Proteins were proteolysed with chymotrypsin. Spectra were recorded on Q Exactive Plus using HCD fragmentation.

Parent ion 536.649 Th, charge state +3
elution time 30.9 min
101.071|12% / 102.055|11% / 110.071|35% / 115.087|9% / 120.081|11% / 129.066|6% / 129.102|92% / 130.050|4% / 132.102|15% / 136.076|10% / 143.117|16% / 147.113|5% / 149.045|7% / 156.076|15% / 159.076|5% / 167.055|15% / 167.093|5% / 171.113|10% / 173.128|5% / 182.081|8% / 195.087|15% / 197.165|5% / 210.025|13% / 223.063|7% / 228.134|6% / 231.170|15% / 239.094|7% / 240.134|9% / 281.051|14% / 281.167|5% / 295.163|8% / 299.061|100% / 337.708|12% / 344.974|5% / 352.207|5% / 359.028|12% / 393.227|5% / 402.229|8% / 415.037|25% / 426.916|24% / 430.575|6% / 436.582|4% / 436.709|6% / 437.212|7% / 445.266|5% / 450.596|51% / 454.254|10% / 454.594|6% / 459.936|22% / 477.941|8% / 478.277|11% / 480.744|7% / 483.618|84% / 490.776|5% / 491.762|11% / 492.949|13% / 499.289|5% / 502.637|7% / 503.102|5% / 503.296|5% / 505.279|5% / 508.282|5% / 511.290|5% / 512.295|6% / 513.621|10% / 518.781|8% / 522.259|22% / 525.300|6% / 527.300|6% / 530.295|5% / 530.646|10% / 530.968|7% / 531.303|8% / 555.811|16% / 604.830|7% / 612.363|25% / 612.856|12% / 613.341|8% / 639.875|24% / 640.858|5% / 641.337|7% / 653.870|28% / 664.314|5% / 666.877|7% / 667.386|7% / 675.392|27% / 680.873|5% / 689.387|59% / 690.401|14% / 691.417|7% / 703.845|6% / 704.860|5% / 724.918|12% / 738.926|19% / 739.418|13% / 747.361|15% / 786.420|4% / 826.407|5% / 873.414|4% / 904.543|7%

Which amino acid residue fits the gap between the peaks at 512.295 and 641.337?
The gap is 129.042, which matches glutamate (E), residue mass 129.043.

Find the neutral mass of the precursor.
By the relation M = (m/z − 1.00728) × 3, M is 1606.925 Da.

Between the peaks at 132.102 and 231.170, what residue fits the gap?
They sit 99.068 apart, and that matches valine (V) (residue mass 99.068).

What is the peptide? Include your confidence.
LRQNEGQRKPVAVL, 99%

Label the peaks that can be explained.
101.071: immonium Q
102.055: immonium E
132.102: y1+
231.170: y2+
491.762: b8++
512.295: b4+
530.646: p-H2O+++
530.968: p-NH3+++
531.303: p-NH3+++ 13C
555.811: b9++
613.341: a5+
641.337: b5+
653.870: b11++
680.873: b12-NH3++
689.387: b12++
738.926: b13++
739.418: y13-NH3++
826.407: b7+

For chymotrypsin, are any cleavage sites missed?
1: after L1.